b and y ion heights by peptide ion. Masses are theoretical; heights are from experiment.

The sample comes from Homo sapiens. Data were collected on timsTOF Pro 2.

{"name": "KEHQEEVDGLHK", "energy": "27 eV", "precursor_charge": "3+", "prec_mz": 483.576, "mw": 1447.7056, "ions": [[326.656, 100, "b5^2+"], [391.177, 78, "b6^2+"], [454.277, 58, "y4"], [498.225, 66, "b8^2+"], [569.304, 38, "y5"], [596.291, 92, "y10^2+"], [652.305, 43, "b5"], [668.373, 67, "y6"], [781.348, 51, "b6"], [797.415, 53, "y7"], [880.416, 42, "b7"], [926.458, 39, "y8"], [1052.464, 22, "b9"]]}

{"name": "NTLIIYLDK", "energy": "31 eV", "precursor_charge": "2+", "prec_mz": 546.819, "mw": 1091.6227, "ions": [[216.098, 67, "b2"], [329.182, 42, "b3"], [442.266, 31, "b4"], [538.287, 53, "y4"], [651.371, 50, "y5"], [718.413, 14, "b6"], [764.455, 100, "y6"], [831.497, 18, "b7"], [877.539, 51, "y7"], [978.587, 27, "y8"]]}

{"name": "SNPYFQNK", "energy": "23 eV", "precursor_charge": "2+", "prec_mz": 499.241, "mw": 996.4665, "ions": [[261.156, 53, "y2"], [389.214, 100, "y3"], [536.283, 63, "y4"], [699.346, 58, "y5"], [796.399, 90, "y6"]]}

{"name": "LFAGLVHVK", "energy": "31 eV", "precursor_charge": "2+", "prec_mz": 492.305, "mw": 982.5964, "ions": [[246.181, 57, "y2"], [332.197, 39, "b3"], [383.240, 69, "y3"], [389.218, 36, "b4"], [482.309, 43, "y4"], [595.393, 34, "y5"], [652.414, 61, "y6"], [723.451, 100, "y7"], [870.520, 57, "y8"]]}

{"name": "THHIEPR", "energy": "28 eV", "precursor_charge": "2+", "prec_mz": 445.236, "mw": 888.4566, "ions": [[239.114, 87, "b2"], [272.172, 76, "y2"], [376.173, 69, "b3"], [401.214, 62, "y3"], [489.257, 79, "b4"], [514.298, 52, "y4"], [618.299, 66, "b5"], [651.357, 100, "y5"]]}